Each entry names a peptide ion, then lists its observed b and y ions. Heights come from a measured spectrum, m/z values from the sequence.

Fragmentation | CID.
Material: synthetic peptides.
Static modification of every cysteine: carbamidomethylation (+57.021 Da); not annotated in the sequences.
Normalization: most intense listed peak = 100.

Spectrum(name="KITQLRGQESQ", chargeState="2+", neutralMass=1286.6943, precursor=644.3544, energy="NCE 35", mz=[234.108,242.186,292.692,343.234,363.151,399.253,409.212,463.283,471.293,473.241,491.210,523.765,527.804,548.231,571.320,580.307,584.377,704.332,740.478,797.499,817.416,925.558,945.475,1046.522,1054.600,1141.632,1159.607], ab=[7,6,1,5,2,1,1,6,2,2,1,2,39,6,60,17,7,24,19,5,23,15,17,100,15,14,32], label=["y2","b2","b5^2+","b3","y3","b7^2+","y7^2+","b8^2+","b4","y8^2+","y4","y9^2+","b9^2+","y5","b10^2+","y10^2+","b5","y6","b6","b7","y7","b8","y8","y9","b9","b10","y10"])

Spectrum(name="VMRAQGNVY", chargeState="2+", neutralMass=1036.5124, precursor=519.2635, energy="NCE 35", mz=[182.081,231.116,281.150,379.192,387.217,395.193,404.209,428.727,452.214,458.254,580.273,586.313,643.334,651.310,757.377,807.411,856.446,938.451], ab=[17,2,10,10,6,1,1,100,6,4,2,18,3,4,23,9,38,1], label=["y1","b2","y2","b7^2+","b3","y3","y7^2+","b8^2+","y4","b4","y5","b5","b6","y6","b7","y7","b8","y8"])

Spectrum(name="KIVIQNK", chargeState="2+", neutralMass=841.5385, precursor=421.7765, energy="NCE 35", mz=[147.113,242.186,251.653,261.156,301.187,341.255,348.724,389.214,454.339,502.298,582.397,601.367,696.440,714.451], ab=[45,49,15,48,31,68,12,78,16,100,41,93,35,62], label=["y1","b2","y4^2+","y2","y5^2+","b3","b6^2+","y3","b4","y4","b5","y5","b6","y6"])

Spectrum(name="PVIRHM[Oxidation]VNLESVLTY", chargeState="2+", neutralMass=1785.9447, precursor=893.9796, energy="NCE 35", mz=[283.129,310.213,396.213,425.242,466.314,482.263,495.281,538.805,582.313,603.327,603.373,646.843,661.326,696.377,711.356,739.377,750.408,752.919,795.919,803.443,824.440,845.453,849.476,938.483,963.519,1037.551,1076.603,1184.587,1205.646,1292.678,1321.646,1391.746,1477.747,1504.830,1590.831,1605.878], ab=[1,2,1,2,6,3,2,7,7,15,15,16,3,38,7,7,5,51,7,100,5,2,25,3,21,1,7,2,9,3,2,8,2,1,1,1], label=["y2","b3","y3","b7^2+","b4","b8^2+","y4","b9^2+","y5","b10^2+","b5","b11^2+","y11^2+","b12^2+","y6","y12^2+","b6","b13^2+","y13^2+","b14^2+","y7","y14^2+","b7","y8","b8","y9","b9","y10","b10","b11","y11","b12","y12","b13","y13","b14"])

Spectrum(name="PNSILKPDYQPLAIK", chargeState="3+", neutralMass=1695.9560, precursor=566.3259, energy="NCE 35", mz=[166.121,212.103,260.197,271.189,299.135,327.203,331.234,412.219,416.750,433.243,444.318,514.774,522.790,525.303,541.371,578.803,586.837,627.330,643.379,653.398,669.429,683.872,699.921,719.390,743.437,750.451,775.932,800.459,832.493,865.478,947.520,1028.541,1044.572,1156.600,1172.667,1253.652,1285.751,1398.836,1437.774], ab=[1,14,2,2,6,1,2,4,1,7,1,2,15,6,28,3,6,1,31,6,3,2,20,4,100,1,1,49,9,1,2,1,20,1,1,1,1,1,1], label=["y3^2+","b2","y2","y5^2+","b3","b6^2+","y3","b4","y7^2+","b8^2+","y4","b9^2+","y9^2+","b5","y5","b10^2+","y10^2+","b11^2+","y11^2+","b6","y6","b12^2+","y12^2+","b13^2+","y13^2+","b7","b14^2+","y14^2+","y7","b8","y8","b9","y9","b10","y10","b11","y11","y12","b13"])

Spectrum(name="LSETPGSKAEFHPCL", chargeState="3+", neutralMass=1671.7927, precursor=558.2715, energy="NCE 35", mz=[201.123,292.133,330.166,337.160,389.185,400.711,431.214,436.230,437.200,500.751,526.244,528.266,544.763,573.274,574.285,585.288,621.800,642.815,672.320,672.324,673.313,691.341,736.846,771.356,780.362,800.415,802.355,871.452,873.392,1000.495,1001.487,1145.541,1147.563,1242.594,1284.622,1343.641], ab=[8,1,1,1,11,1,6,1,1,1,1,1,1,2,1,1,20,9,27,27,10,1,100,16,68,1,1,1,1,1,1,1,1,1,1,1], label=["b2","y2","b3","y5^2+","y3","b8^2+","b4","b9^2+","y7^2+","b10^2+","y4","b5","y9^2+","y10^2+","b11^2+","b6","y11^2+","b12^2+","b7","y12^2+","y5","b13^2+","y13^2+","b14^2+","y14^2+","b8","y6","b9","y7","b10","y8","y10","b11","y11","b12","y12"])

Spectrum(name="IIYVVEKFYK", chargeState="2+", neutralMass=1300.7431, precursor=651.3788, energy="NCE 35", mz=[227.175,310.176,357.695,390.239,407.229,423.260,457.245,489.307,496.794,538.295,578.326,585.340,588.376,594.837,714.382,717.418,813.451,845.513,912.519,992.582,1075.582,1155.645,1188.666], ab=[10,3,1,15,3,1,14,9,1,100,1,18,4,21,18,9,46,3,29,6,67,10,1], label=["b2","y2","y5^2+","b3","y6^2+","b7^2+","y3","b4","b8^2+","y8^2+","b9^2+","y4","b5","y9^2+","y5","b6","y6","b7","y7","b8","y8","b9","y9"])

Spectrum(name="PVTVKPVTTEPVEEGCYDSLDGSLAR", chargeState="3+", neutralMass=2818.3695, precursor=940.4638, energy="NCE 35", mz=[298.176,359.240,361.234,366.206,397.245,411.758,446.272,462.282,467.235,503.294,525.340,526.803,548.767,575.329,618.321,622.392,624.864,628.782,657.293,689.385,721.461,721.814,731.405,753.906,782.417,786.336,818.437,822.508,862.432,884.396,923.556,933.464,948.918,999.441,1001.477,1044.993,1049.965,1052.599,1096.527,1099.500,1101.535,1148.026,1159.049,1187.560,1212.073,1231.076,1248.720,1256.558,1261.608,1287.618,1312.131,1313.579,1323.136,1361.666,1377.762,1442.622,1506.805,1563.826,1571.664,1670.733,1723.857,1767.785,1886.920,1896.828,1997.876], ab=[3,9,1,1,3,1,6,2,1,39,10,7,2,10,52,1,14,7,13,17,17,17,20,21,11,19,46,7,20,100,29,34,1,4,48,14,6,77,47,2,19,19,42,6,4,12,21,22,4,13,24,67,12,1,12,20,9,3,11,2,1,6,1,1,1], label=["b3","y3","b7^2+","y7^2+","b4","b8^2+","y4","b9^2+","y9^2+","y5","b5","b10^2+","y10^2+","b11^2+","y6","b6","b12^2+","y11^2+","y12^2+","b13^2+","b7","y13^2+","y7","b14^2+","b15^2+","y14^2+","y8","b8","b16^2+","y16^2+","b9","y9","y17^2+","y18^2+","b18^2+","b19^2+","y19^2+","b10","y10","y20^2+","b20^2+","y21^2+","b21^2+","b22^2+","y22^2+","b23^2+","b12","y11","y23^2+","b24^2+","y24^2+","y12","b25^2+","y25^2+","b13","y13","b14","b15","y14","y15","b16","y16","b17","y17","y18"])

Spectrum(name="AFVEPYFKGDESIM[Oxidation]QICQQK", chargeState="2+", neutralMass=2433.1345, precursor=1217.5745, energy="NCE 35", mz=[403.230,447.224,544.277,563.261,642.301,676.345,698.316,707.340,726.827,742.359,804.403,815.877,854.408,864.408,936.448,945.940,951.439,982.503,994.466,1039.525,1064.523,1080.492,1108.522,1144.522,1151.555,1154.552,1280.597,1283.594,1370.626,1395.624,1452.646,1483.710,1580.741,1630.746,1727.809,1758.804,1871.888,1890.872,1987.925], ab=[2,2,1,28,1,10,1,7,1,1,6,1,17,6,2,1,17,6,100,5,6,4,14,7,14,30,23,18,3,9,49,15,17,7,8,3,11,1,8], label=["y3","b4","b5","y4","b11^2+","y5","y11^2+","b6","y12^2+","b13^2+","y6","b14^2+","b7","y14^2+","b16^2+","y15^2+","y7","b8","y16^2+","b9","y8","b18^2+","y18^2+","b19^2+","y9","b10","y10","b11","b12","y11","y12","b13","y13","b14","y14","b15","b16","y15","y16"])

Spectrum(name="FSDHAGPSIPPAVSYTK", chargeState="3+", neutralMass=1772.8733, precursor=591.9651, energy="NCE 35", mz=[235.108,244.100,248.160,279.619,299.166,308.130,350.135,356.656,383.211,400.172,411.224,431.737,456.714,487.194,488.279,498.256,505.241,531.795,553.767,558.231,580.322,597.324,608.832,615.252,638.820,644.351,668.361,682.336,712.305,765.414,770.394,799.337,813.910,814.391,862.467,912.421,975.551,1009.474,1062.583], ab=[1,1,1,1,1,1,1,1,1,1,1,100,7,1,1,1,5,1,1,1,1,1,1,1,1,1,1,1,1,9,1,2,1,1,16,33,1,1,1], label=["b2","b4^2+","y2","b5^2+","y5^2+","b6^2+","b3","b7^2+","y7^2+","b8^2+","y3","y8^2+","b9^2+","b4","y9^2+","y4","b10^2+","y10^2+","b11^2+","b5","y11^2+","y5","y12^2+","b6","b13^2+","y13^2+","y6","b14^2+","b7","y7","y15^2+","b8","y16^2+","b16^2+","y8","b9","y9","b10","y10"])

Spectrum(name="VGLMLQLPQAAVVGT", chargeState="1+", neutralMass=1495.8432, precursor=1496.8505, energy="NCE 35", mz=[514.306,517.298,642.364,645.357,742.409,755.448,852.501,855.493,980.560,983.552,1051.597,1096.636,1122.634,1221.702,1227.677,1320.771,1340.761,1377.792,1397.782], ab=[1,1,2,1,32,11,1,6,8,3,21,2,29,64,1,100,1,23,1], label=["b5","y6","b6","y7","y8","b7","b8","y9","b9","y10","b10","y11","b11","b12","y12","b13","y13","b14","y14"])

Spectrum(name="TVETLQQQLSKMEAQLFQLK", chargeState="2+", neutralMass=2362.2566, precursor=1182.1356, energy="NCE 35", mz=[330.166,388.255,431.214,535.324,544.298,618.344,628.846,648.408,672.356,694.366,718.403,758.887,776.466,782.432,794.406,800.415,847.504,858.435,910.490,914.977,928.473,976.546,988.512,1017.556,1041.557,1052.541,1082.078,1107.587,1109.083,1128.589,1131.612,1235.682,1256.684,1322.714,1387.725,1435.798,1516.768,1563.856,1587.805,1691.915,1715.863,1819.974,1828.947,1933.057,1976.016], ab=[1,9,5,26,7,1,3,26,8,6,3,6,22,12,9,10,54,9,28,15,17,44,10,33,29,8,50,77,43,23,8,39,8,100,29,52,51,37,23,26,21,15,16,4,16], label=["b3","y3","b4","y4","b5","y10^2+","b11^2+","y5","b6","b12^2+","y12^2+","b13^2+","y6","y13^2+","b14^2+","b7","y7","b15^2+","y15^2+","b16^2+","b8","y8","b17^2+","y17^2+","b9","b18^2+","y18^2+","y9","b19^2+","b10","y19^2+","y10","b11","y11","b12","y12","b13","y13","b14","y14","b15","y15","b16","y16","b17"])

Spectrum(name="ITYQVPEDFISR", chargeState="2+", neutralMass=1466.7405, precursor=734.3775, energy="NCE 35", mz=[215.139,262.151,375.235,378.202,383.690,432.217,481.751,506.261,522.303,545.780,605.329,627.312,637.330,677.836,702.382,766.373,831.425,863.426,946.452,962.494,1090.553,1093.520,1206.604,1253.616,1293.636,1354.664], ab=[1,1,2,1,1,1,1,6,2,1,29,13,1,2,1,1,1,100,1,17,5,1,1,2,1,1], label=["b2","y2","y3","b3","y6^2+","y7^2+","y8^2+","b4","y4","y9^2+","b5","y10^2+","y5","y11^2+","b6","y6","b7","y7","b8","y8","y9","b9","b10","y10","b11","y11"])